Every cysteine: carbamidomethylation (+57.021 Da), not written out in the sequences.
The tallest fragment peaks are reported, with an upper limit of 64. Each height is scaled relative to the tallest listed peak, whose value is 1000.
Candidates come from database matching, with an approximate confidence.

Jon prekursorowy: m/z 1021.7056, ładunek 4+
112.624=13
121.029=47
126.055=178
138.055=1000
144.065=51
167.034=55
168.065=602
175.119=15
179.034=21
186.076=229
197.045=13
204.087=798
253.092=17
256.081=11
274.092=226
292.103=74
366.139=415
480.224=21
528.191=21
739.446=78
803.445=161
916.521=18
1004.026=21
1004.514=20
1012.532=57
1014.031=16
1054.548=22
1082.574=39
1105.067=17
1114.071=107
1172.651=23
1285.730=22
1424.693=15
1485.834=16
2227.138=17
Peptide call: DHNATSILQQLPLLSAM(+15.99)R carrying about 2060 Da of N-glycan of unsettled composition
Match confidence: fairly confident, 90%
Competing matches: none
Neutral mass: 4082.793 Da
Ions assigned: 138.06: HexNAc fragment oxonium, 144.07: HexNAc fragment oxonium, 168.07: HexNAc-2H2O oxonium, 175.12: y1+, 186.08: HexNAc-H2O oxonium, 204.09: HexNAc oxonium, 253.09: b2+, 274.09: NeuAc-H2O oxonium, 292.10: NeuAc oxonium, 366.14: HexHexNAc oxonium, 480.22: y4+, 528.19: Hex2HexNAc oxonium, 739.45: y7-CH4SO+, 803.45: y7+, 916.52: y8+, 1012.53: Y0++, 1114.07: Y1++, 1172.65: y10+, 1285.73: y11+, 1485.83: y13+, 2227.14: Y1+

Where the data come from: This sample is of Homo sapiens origin. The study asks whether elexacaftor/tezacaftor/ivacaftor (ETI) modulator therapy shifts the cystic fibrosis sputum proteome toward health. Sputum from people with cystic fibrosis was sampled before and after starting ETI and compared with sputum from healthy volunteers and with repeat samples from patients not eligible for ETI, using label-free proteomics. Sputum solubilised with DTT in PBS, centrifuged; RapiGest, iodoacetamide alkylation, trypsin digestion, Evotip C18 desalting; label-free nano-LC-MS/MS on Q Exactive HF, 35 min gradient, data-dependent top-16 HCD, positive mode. Proteins were cut into peptides with trypsin. The instrument used was Q Exactive HF.